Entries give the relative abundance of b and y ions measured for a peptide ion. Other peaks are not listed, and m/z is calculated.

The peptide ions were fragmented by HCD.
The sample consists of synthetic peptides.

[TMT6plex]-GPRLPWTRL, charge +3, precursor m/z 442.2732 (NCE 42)
132.10 5 y1
270.68 100 b3^2+
287.19 88 b1
288.20 13 y2
327.22 12 b4^2+
336.70 8 y5^2+
375.74 11 b5^2+
389.25 18 y3
468.78 12 b6^2+
575.33 25 y4
672.38 51 y5
785.47 7 y6

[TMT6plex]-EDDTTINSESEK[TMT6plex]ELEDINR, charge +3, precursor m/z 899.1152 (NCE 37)
175.12 54 y1
289.16 13 y2
359.21 24 b1
402.25 100 y3
474.24 43 b2
517.27 33 y4
589.27 77 b3
623.35 5 y8^2+
646.32 12 y5
687.87 1 y9^2+
690.31 28 b4
731.39 5 y10^2+
759.40 19 y6
791.36 46 b5
795.91 1 y11^2+
839.43 3 y12^2+
888.44 11 y7
896.45 2 y13^2+
904.45 20 b6
952.99 1 y14^2+
968.97 3 b13^2+
1003.52 1 y15^2+
1018.49 12 b7
1025.52 2 b14^2+
1054.04 2 y16^2+
1105.52 4 b8
1111.55 1 y17^2+
1147.55 5 b16^2+
1234.56 5 b9
1245.70 3 y8
1261.11 2 b18^2+
1321.60 2 b10
1450.64 4 b11
1461.77 4 y10
1590.82 2 y11
1677.85 2 y12
1904.98 1 y14

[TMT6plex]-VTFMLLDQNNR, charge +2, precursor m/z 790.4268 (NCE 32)
175.12 14 y1
289.16 3 y2
329.24 50 b1
403.20 3 y3
430.29 21 b2
531.26 100 y4
577.35 19 b3
646.29 11 y5
708.40 30 b4
759.37 12 y6
821.48 34 b5
872.46 14 y7
934.56 19 b6
1003.50 15 y8
1049.59 63 b7
1150.57 18 y9
1177.65 6 b8
1251.61 54 y10
1291.69 3 b9
1405.73 6 b10

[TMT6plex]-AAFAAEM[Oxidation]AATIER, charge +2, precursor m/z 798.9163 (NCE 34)
175.12 100 y1
301.21 79 b1
304.16 7 y2
372.24 77 b2
417.25 12 y3
518.29 8 y4
519.31 56 b3
589.33 12 y5
590.35 48 b4
660.37 20 y6
661.39 45 b5
790.43 65 b6
807.40 4 y7
937.47 7 b7
1007.48 5 y9
1008.50 8 b8
1078.52 6 y10
1079.54 8 b9
1180.59 4 b10
1225.59 6 y11
1296.63 6 y12